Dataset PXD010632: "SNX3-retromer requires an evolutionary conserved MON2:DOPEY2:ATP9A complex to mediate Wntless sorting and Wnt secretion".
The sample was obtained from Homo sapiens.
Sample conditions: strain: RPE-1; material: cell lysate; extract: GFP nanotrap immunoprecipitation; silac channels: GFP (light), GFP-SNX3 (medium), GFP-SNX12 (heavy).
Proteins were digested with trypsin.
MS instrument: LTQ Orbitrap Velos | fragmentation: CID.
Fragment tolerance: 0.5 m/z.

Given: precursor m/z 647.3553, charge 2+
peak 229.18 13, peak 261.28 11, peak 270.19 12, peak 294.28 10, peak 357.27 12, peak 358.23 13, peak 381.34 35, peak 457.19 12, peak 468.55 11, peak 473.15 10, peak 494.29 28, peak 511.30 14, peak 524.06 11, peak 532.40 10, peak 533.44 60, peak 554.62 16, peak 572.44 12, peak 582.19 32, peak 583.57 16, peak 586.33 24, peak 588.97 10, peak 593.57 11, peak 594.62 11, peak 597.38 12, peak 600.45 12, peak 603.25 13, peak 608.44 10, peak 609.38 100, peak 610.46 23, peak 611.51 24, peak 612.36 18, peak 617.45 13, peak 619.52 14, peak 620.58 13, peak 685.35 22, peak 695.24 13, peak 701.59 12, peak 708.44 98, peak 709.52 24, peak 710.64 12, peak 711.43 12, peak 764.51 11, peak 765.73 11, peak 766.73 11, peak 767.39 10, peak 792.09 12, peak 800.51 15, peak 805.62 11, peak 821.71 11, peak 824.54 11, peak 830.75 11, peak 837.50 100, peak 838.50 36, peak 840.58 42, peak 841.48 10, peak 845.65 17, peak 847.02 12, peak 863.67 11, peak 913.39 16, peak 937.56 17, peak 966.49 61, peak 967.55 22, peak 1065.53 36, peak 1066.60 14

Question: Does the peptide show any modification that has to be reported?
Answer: Yes: a heavy SILAC label on R11.

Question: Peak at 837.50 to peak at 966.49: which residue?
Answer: The spacing of 128.99 matches glutamate (E), whose residue mass is 129.04.

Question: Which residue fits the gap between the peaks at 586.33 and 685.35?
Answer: Observed 99.02, residue mass 99.07, matched to valine (V).

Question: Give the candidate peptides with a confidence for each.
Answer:
1. LDVEEVDLSLR[+6.0201] (prob. 99%)

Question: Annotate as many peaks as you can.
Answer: y2 294.28, y3 381.34, y4 494.29, y5 609.38, y6 708.44, y7 837.50, y8 966.49, y9 1065.53, y9²⁺ 533.44, b2 229.18, b4 457.19, b5 586.33, b6 685.35, b7 800.51, b8 913.39, y5 iso1 610.46, y6 iso1 709.52, y7 iso1 838.50, y8 iso1 967.55, y9 iso1 1066.60